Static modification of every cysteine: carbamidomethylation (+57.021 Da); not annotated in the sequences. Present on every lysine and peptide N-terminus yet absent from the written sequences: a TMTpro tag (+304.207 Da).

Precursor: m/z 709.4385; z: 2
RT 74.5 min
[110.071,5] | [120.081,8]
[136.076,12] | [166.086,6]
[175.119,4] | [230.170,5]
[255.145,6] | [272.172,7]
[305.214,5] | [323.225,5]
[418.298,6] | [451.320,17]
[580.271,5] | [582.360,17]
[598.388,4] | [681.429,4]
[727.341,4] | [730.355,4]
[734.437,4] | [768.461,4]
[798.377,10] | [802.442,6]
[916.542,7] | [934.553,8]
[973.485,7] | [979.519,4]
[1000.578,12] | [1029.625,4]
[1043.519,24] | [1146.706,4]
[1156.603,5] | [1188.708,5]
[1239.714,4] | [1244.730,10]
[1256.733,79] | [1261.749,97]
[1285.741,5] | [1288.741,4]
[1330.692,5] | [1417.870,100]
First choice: LSQTLSLVPR (0.90)
Modifications: only the fixed ones
Calculated monoisotopic mass: 1416.8625 Da
Bond coverage: 5 of 9
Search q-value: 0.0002
Observed mass: 1416.862 Da
Ion assignments:
1417.870  p
1000.578  y9
934.553  b6
916.542  b6-18
272.172  y2
418.298  b1
255.145  y2-17
305.214  cleaved tag
175.119  y1
768.461  y7-17
734.437  b4
1146.706  b8
1029.625  b7-18

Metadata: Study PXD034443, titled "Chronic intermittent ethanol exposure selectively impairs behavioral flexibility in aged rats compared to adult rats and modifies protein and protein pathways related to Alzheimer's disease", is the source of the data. Taxon: Rattus norvegicus. The enzyme used for digestion was trypsin. Mass spectrometer: Q Exactive HF.